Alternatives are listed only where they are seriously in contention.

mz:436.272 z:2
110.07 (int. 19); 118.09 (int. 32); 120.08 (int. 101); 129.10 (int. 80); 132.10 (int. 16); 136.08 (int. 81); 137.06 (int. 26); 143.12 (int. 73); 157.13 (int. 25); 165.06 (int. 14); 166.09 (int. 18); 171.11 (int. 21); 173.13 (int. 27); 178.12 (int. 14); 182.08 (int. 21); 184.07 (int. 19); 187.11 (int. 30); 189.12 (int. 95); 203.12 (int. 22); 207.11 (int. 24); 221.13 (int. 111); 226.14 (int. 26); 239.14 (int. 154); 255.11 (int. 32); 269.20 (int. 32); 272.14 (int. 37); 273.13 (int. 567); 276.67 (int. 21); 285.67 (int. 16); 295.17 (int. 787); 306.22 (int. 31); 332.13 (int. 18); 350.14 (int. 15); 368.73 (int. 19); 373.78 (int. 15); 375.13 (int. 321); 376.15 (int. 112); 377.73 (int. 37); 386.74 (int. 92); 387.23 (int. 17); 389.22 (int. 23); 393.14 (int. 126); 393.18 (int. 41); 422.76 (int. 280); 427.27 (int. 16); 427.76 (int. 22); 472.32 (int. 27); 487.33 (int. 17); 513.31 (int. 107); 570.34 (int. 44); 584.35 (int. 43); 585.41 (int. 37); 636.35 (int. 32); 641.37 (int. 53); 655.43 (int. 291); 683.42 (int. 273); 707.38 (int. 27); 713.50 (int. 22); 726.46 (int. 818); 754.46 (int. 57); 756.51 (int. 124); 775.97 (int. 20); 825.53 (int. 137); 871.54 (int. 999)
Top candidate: DRLKGLAV
ID confidence: 0.90
Modified residues: none
Bonds covered: 7 of 7
Observed mass: 870.529 Da
Order not fixed by the main ion series: none
Annotation: 118.09 -> y1+, 171.11 -> y2-H2O+, 189.12 -> y2+, 255.11 -> b2-NH3+, 272.14 -> b2+, 276.67 -> b5-H2O++, 285.67 -> b5++, 368.73 -> b7-H2O++, 377.73 -> b7++, 427.27 -> parent-H2O++, 427.76 -> parent-NH3++, 487.33 -> y5+, 513.31 -> b4+, 570.34 -> b5+, 655.43 -> a6+, 683.42 -> b6+, 726.46 -> a7+, 754.46 -> b7+, 756.51 -> y7+, 871.54 -> parent+

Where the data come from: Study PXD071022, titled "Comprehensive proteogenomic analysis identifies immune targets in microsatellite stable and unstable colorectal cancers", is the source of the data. The sample was sourced from Homo sapiens. Sample details: material: primary tumor tissue (colon); clinical group: colorectal adenocarcinoma; extract: HLA class I peptides (W6/32 immunoprecipitation). The peptides were analyzed without enzymatic digestion. Instrument used: Orbitrap Ascend.